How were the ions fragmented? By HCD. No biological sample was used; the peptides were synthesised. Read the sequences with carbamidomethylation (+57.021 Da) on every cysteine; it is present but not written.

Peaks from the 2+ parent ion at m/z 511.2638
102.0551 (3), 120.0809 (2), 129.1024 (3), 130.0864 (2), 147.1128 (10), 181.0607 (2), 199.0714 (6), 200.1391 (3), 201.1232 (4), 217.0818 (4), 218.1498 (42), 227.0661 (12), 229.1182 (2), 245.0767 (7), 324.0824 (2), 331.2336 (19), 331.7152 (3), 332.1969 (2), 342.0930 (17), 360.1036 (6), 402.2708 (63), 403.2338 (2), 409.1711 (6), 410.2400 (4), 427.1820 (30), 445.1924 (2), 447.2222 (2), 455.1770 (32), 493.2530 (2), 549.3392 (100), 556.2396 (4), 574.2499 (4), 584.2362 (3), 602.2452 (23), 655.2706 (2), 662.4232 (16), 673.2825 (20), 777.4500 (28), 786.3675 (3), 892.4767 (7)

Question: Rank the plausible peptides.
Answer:
1. EDDLFAIAK (prob. 99%)

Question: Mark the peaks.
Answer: 147.11 = y1, 218.15 = y2, 331.23 = y3, 402.27 = y4, 549.34 = y5, 662.42 = y6, 331.72 = y6²⁺, 777.45 = y7, 892.48 = y8, 245.08 = b2, 360.10 = b3, 129.10 = y1-H2O, 130.09 = y1-NH3, 200.14 = y2-H2O, 201.12 = y2-NH3, 227.07 = b2-H2O, 342.09 = b3-H2O, 455.18 = b4-H2O, 602.25 = b5-H2O, 673.28 = b6-H2O, 786.37 = b7-H2O, 102.06 = a1, 217.08 = a2, 229.12 = int. DL, 332.20 = int. LFA, 403.23 = int. FAIA, 447.22 = int. DLFA, 120.08 = imm. F